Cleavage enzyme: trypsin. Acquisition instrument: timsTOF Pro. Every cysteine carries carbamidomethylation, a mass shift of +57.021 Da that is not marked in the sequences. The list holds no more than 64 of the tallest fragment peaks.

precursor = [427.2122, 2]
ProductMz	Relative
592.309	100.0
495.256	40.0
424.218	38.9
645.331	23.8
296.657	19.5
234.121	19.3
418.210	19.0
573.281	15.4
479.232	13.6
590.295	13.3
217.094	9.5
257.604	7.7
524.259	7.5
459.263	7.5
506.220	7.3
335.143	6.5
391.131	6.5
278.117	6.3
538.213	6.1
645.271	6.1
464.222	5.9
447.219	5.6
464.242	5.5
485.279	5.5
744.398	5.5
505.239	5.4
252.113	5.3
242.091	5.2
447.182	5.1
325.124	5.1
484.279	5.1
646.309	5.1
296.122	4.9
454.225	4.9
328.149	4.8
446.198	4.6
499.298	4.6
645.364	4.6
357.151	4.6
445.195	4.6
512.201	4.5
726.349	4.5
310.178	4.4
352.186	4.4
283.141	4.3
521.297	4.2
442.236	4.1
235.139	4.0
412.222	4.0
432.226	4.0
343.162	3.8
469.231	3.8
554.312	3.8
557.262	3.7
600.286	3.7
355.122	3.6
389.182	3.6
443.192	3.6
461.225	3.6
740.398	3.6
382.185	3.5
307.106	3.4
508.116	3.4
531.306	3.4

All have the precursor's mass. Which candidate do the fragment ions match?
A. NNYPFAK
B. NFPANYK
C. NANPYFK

Final answer: B, NFPANYK. b and y ions matched in the spectrum: 0 for A, 5 for B and 0 for C.

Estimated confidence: 90%
Marked peaks: 234.121 [a2]; 283.141 [int. PAN]; 296.657 [y5++]; 310.178 [y2]; 418.210 [precursor-H2O++]; 424.218 [y3]; 495.256 [y4]; 592.309 [y5]